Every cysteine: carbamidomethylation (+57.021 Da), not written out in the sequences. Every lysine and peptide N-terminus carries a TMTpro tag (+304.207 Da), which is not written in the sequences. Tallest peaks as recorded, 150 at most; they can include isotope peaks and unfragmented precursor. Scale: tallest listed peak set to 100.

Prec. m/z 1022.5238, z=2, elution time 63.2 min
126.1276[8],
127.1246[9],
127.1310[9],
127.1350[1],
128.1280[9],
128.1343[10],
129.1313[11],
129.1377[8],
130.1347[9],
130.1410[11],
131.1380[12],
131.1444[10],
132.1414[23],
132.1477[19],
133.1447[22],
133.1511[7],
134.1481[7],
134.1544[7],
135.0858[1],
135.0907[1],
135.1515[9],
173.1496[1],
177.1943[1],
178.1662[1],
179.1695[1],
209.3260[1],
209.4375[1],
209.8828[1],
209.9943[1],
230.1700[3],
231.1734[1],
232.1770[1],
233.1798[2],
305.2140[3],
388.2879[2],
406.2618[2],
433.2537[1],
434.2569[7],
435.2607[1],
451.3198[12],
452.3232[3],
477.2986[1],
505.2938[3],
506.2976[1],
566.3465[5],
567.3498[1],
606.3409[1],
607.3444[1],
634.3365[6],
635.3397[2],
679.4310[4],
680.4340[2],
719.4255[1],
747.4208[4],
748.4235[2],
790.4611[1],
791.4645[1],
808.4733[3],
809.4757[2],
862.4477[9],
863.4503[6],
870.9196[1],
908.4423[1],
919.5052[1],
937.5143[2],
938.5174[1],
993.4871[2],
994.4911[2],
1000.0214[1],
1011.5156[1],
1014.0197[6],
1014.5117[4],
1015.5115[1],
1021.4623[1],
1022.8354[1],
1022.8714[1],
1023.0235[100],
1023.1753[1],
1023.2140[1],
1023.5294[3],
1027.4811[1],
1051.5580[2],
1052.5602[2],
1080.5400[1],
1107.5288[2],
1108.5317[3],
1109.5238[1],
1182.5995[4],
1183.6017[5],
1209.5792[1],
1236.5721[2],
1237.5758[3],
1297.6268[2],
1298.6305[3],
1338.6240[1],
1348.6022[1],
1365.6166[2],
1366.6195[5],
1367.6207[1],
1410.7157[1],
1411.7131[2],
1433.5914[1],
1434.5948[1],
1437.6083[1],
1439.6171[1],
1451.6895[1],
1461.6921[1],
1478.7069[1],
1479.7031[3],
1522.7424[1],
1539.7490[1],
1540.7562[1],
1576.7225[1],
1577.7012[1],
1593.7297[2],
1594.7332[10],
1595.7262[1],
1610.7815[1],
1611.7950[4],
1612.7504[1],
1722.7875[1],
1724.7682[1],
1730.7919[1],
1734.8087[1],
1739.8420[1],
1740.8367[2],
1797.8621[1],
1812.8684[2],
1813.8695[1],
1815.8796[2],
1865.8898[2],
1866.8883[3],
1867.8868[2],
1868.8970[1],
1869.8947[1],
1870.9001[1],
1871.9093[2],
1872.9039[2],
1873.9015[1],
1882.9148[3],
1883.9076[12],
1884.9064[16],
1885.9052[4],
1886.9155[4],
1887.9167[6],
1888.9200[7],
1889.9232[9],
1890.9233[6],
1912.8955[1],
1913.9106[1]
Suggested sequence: EAELDMNEELDK
Match confidence: confident, 99%
Chemical formula: C74[13C]14H144N16[15N]4O32S
Theoretical neutral mass: 2043.0327 Da
Mass error: +0.2 ppm
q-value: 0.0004
Protein match: Platelet-activating factor acetylhydrolase IB subunit beta (Pafah1b1, P63005)
Protein positions: 34-45
Observed mass: 2043.033 Da
Fragment assignments:
y1 451.3198
y2 566.3465
y3 679.4310
y4 808.4733
y5 937.5143
y6 1051.5580
y7 1182.5995
y8 1297.6268
y9 1410.7157
y10 1539.7490
y11 1610.7815
b1 434.2569
b2 505.2938
b3 634.3365
b4 747.4208
b5 862.4477
b6 993.4871
b7 1107.5288
b8 1236.5721
b9 1365.6166
b10 1478.7069
b11 1593.7297
y4-H2O 790.4611
y5-H2O 919.5052
a1 406.2618
a2 477.2986
a3 606.3409
a4 719.4255
cleaved tag 305.2140
tag reporter 126.1276
tag reporter 127.1246
tag reporter 127.1310
tag reporter 127.1350
tag reporter 128.1280
tag reporter 128.1343
tag reporter 129.1313
tag reporter 129.1377
tag reporter 130.1347
tag reporter 130.1410
tag reporter 131.1380
tag reporter 131.1444
tag reporter 132.1414
tag reporter 132.1477
tag reporter 133.1447
tag reporter 133.1511
tag reporter 134.1481
tag reporter 134.1544
tag reporter 135.1515
b1 isotope 435.2607
y1 isotope 452.3232
b2 isotope 506.2976
y2 isotope 567.3498
a3 isotope 607.3444
b3 isotope 635.3397
y3 isotope 680.4340
b4 isotope 748.4235
y4-H2O isotope 791.4645
y4 isotope 809.4757
b5 isotope 863.4503
y5 isotope 938.5174
b6 isotope 994.4911
y6 isotope 1052.5602
y8 isotope 1298.6305

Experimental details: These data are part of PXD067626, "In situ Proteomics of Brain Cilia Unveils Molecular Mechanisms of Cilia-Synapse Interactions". Sample origin: Mus musculus. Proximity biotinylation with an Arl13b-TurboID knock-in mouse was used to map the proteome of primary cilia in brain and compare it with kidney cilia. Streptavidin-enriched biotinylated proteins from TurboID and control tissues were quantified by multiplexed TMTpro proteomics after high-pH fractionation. Experimental condition: extract: streptavidin-enriched biotinylated proteins; fraction: fraction 2. Digestion enzyme: trypsin. For these spectra the fragmentation method was HCD.